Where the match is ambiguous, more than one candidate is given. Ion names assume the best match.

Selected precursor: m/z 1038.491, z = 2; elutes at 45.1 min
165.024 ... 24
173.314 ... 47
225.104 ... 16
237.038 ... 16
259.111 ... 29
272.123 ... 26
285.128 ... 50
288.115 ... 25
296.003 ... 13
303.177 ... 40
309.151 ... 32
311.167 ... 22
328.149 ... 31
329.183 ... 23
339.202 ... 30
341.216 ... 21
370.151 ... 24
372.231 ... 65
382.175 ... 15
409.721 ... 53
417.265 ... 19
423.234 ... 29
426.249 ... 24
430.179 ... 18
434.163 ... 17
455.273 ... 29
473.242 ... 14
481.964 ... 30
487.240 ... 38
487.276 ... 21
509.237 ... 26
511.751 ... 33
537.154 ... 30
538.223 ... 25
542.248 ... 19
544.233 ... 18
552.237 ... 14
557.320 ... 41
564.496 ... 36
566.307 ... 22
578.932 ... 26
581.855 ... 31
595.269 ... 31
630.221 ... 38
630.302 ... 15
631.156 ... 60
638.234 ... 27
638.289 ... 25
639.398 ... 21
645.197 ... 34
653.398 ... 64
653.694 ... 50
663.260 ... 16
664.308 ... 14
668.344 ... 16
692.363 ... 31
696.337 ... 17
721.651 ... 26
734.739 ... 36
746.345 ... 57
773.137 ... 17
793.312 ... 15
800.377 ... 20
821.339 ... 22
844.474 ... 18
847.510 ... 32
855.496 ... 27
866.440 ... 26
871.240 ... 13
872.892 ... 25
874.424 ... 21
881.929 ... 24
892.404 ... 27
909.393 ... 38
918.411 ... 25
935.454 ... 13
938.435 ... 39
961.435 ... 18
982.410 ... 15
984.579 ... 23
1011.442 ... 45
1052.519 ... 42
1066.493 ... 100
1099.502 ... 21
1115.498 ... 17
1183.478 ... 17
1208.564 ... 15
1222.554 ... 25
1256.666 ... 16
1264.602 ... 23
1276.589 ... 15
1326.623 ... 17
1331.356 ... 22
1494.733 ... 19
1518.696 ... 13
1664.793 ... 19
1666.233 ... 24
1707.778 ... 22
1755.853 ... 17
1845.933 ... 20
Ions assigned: no ion series assigned
Possible identities: not identified
Neutral mass: 2074.967 Da

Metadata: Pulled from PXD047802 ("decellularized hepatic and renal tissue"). Source organism: Mus musculus. The proteins were cleaved with trypsin. Instrument of acquisition: impact II.